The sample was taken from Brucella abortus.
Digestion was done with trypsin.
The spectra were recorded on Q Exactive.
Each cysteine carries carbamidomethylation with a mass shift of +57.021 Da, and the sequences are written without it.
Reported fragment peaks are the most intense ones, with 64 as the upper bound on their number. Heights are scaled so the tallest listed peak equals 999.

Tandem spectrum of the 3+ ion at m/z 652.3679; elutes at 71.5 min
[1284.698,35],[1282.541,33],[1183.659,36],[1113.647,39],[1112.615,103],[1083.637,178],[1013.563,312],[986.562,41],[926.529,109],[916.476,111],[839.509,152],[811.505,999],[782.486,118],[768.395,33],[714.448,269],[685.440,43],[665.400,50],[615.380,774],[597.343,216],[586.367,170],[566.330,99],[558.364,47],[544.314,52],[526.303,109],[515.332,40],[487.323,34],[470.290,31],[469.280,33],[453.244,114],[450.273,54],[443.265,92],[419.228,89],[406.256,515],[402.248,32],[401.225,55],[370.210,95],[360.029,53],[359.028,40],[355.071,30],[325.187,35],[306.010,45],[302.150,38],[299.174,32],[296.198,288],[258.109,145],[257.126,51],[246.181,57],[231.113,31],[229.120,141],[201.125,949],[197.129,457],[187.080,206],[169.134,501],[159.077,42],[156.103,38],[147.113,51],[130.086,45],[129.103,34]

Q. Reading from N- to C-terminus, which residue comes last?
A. The residue is lysine (K).

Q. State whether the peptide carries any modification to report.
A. Nope.

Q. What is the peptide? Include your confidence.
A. DIPVVFTAVSDPVGAQLVK
P(correct): 0.99

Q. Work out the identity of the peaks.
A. 147.113 [y1], 246.181 [y2], 487.323 [y4], 558.364 [y5], 615.380 [y6], 714.448 [y7], 811.505 [y8], 406.256 [y8^2], 926.529 [y9], 1013.563 [y10], 1112.615 [y11], 1183.659 [y12], 1284.698 [y13], 229.120 [b2], 129.103 [y1-H2O], 130.086 [y1-NH3], 470.290 [y4-NH3], 201.125 [a2], 169.134 [int(PV-CO)], 197.129 [int(PV)], 257.126 [int(GAQ)], 296.198 [int(PVV)], 325.187 [int(PVGA)], 370.210 [int(GAQL)], 419.228 [int(VFTA)], 443.265 [int(PVVF)], 453.244 [int(PVGAQ)], 544.314 [int(PVVFT)], 566.330 [int(PVGAQL)]

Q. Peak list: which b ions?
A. b2.

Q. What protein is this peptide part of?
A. ABC transporter, periplasmic substrate-binding protein, hypothetical (BruAb1_2028, Q57AK5), residues 108 to 126.